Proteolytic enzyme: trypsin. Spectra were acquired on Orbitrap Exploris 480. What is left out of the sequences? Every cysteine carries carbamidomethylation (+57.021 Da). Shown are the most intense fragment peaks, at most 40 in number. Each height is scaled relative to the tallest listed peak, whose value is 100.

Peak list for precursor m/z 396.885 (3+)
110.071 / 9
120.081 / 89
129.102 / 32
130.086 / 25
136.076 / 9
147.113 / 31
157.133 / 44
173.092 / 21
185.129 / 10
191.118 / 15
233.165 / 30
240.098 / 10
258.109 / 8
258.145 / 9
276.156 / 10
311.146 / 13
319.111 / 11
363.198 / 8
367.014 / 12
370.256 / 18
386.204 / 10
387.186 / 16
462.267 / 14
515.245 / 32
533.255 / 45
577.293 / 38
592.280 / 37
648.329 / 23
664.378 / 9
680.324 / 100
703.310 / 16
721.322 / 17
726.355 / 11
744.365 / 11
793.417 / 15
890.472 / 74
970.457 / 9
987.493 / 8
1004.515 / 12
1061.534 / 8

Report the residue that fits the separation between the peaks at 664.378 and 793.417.
The gap comes to 129.039. The residue that fits is glutamate (E), residue mass 129.043.

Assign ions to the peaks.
[(147.113, "y1 +K"), (664.378, "y5"), (793.417, "y6 +E"), (890.472, "y7 +P"), (1004.515, "y8 +N"), (185.129, "b2 +AL"), (129.102, "y1-H2O"), (130.086, "y1-NH3"), (987.493, "y8-NH3"), (157.133, "a2"), (744.365, "internal PERPYT"), (136.076, "Imm-Y")]

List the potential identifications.
ALNPERPYTK (confident)

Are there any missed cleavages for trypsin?
Missed sites: 0.